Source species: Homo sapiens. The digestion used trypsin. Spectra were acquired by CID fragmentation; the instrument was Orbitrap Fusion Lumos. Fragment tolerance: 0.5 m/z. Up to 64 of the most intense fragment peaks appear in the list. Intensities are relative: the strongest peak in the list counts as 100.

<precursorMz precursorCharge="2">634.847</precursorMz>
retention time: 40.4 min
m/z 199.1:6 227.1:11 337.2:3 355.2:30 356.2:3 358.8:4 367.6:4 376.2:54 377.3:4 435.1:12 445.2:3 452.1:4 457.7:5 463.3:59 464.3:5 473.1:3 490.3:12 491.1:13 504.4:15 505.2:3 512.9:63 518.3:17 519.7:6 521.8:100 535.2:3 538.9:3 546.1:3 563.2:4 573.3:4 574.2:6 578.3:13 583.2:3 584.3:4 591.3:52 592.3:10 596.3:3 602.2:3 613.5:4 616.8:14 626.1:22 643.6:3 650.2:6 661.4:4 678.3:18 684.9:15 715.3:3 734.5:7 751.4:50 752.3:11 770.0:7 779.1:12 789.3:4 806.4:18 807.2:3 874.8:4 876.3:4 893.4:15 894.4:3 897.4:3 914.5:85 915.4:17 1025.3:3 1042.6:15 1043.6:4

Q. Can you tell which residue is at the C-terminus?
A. K, lysine.

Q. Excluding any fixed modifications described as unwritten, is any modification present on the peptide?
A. Yes. Present: carbamidomethylation on C5 and a TMT 6/10/11-plex tag on K8.

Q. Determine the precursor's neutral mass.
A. The calculation (m/z − 1.00728) × 2 returns 1267.679 Da.

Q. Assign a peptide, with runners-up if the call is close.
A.
#1 LIQYC(+57.02)QSK(+229.16)	very high

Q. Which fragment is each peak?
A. y2 = 463.3 | y3 = 591.3 | y4 = 751.4 | y5 = 914.5 | y5^2+ = 457.7 | y6 = 1042.6 | y6^2+ = 521.8 | y7^2+ = 578.3 | b2 = 227.1 | b3 = 355.2 | b4 = 518.3 | b5 = 678.3 | b6 = 806.4 | b7 = 893.4 | y2-18 = 445.2 | y3-18 = 573.3 | y3-17 = 574.2 | y5-17 = 897.4 | y6-18^2+ = 512.9 | b3-18 = 337.2 | b5-17 = 661.4 | b6-17 = 789.3 | b7-17 = 876.3 | a2 = 199.1 | a4 = 490.3 | y1 or y4^2+ = 376.2 | p-18^2+ = 626.1 | b3 isotope = 356.2 | y2 isotope = 464.3 | y3 isotope = 592.3 | y4 isotope = 752.3 | b6 isotope = 807.2 | b7 isotope = 894.4 | y5 isotope = 915.4 | y6 isotope = 1043.6

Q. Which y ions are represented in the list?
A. y2, y3, y4, y5, y6 and y7.

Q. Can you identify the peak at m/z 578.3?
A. That peak, m/z 578.3, is y7^2+: the last 7 residues (IQYCQSK), charge 2+.